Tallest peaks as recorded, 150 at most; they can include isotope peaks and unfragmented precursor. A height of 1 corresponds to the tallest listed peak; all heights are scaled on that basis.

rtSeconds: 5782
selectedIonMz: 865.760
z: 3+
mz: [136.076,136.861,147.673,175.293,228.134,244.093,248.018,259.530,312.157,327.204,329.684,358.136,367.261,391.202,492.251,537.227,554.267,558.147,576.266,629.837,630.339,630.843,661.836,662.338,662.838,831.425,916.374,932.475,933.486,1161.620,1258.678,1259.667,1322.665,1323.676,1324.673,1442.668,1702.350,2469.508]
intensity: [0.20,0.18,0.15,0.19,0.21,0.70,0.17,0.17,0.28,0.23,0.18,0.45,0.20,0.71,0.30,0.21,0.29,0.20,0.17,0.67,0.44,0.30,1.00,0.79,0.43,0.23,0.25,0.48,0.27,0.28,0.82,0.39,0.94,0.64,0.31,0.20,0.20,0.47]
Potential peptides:
  NENPVDYTVQIPPSTTYAITPM(+15.99)K - 0.90
Mods: oxidation on M22 | Calculated monoisotopic mass: 2594.2574 Da | Protein: Interleukin enhancer-binding factor 3 (ILF3, Q12906) | Residues whose order the peaks leave open: N1-E2, P4-V5, D6-I11, P12-I19, P21-K23
Assigned peaks: y3 391.202 | y4 492.251 | y12 1322.665 | y12^2 661.836 | b2 244.093 | b3 358.136 | b5 554.267 | y3-CH4SO 327.204 | y6-H2O^2 329.684 | y11-CH4SO 1161.620 | y12-CH4SO 1258.678 | y12-CH4SO^2 629.837 | b5-NH3 537.227 | b8-NH3 916.374 | internal-VQ 228.134 | internal-PVD 312.157 | internal-PVDYT 576.266 | Y immonium 136.076 | y12-CH4SO^2 13C 630.339 | y12-CH4SO^2 13C2 630.843 | y12^2 13C 662.338 | y12^2 13C2 662.838 | y12 13C 1323.676 | y12 13C2 1324.673

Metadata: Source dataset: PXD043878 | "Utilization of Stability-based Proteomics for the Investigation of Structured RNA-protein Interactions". The analysed material came from Homo sapiens. The sample: strain: LNCaP; material: nuclear lysate. Peptides were produced with trypsin as the protease. Tandem mass spectra were obtained on Orbitrap Exploris 480 by means of HCD fragmentation.